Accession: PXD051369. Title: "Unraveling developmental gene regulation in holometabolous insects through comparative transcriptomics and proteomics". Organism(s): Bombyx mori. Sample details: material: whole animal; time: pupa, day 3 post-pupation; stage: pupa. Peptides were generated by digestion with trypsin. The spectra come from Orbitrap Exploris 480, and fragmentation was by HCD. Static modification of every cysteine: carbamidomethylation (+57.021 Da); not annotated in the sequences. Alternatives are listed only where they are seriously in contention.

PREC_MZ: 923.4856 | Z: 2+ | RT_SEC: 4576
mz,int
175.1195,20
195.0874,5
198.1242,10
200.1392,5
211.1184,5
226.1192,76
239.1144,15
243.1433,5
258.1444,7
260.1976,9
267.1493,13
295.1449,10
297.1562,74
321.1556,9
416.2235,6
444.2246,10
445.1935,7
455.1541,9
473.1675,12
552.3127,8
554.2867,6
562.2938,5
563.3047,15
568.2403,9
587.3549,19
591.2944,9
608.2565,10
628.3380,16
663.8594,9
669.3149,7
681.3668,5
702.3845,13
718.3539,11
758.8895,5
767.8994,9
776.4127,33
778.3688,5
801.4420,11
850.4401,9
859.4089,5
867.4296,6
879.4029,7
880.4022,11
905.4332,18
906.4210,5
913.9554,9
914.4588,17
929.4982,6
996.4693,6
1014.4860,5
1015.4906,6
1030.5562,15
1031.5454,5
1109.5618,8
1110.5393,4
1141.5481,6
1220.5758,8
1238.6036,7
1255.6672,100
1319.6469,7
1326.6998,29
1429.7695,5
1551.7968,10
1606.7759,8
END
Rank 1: FFPQAPQTQVDAQQIK
Assignment confidence: 90%
Other contenders: -
Modifications: none | Chemical formula: C84H128N22O25 | Calculated monoisotopic mass: 1844.9421 Da | Matched intensity: 47% | Cleavages seen: 9 of 15 | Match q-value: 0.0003 | Source protein: Mitochondrial import inner membrane translocase subunit TIM50 (A0A8R2GAE2) | Position in protein: 64-79 | Residues whose order the peaks leave open: P3-Q4, P6-Q7, A12-Q14, I15-K16
Explained peaks: y2 260.1976, a2 267.1493, b2 295.1449, internal PQA 297.1562, internal FPQA 444.2246, y5 587.3549, b5 591.2944, y11^2+ 628.3380, y12^2+ 663.8594, y6 702.3845, y14-NH3^2+ 767.8994, y14^2+ 776.4127, y7 801.4420, y8 929.4982, y9 1030.5562, y11 1255.6672, y12 1326.6998, y14 1551.7968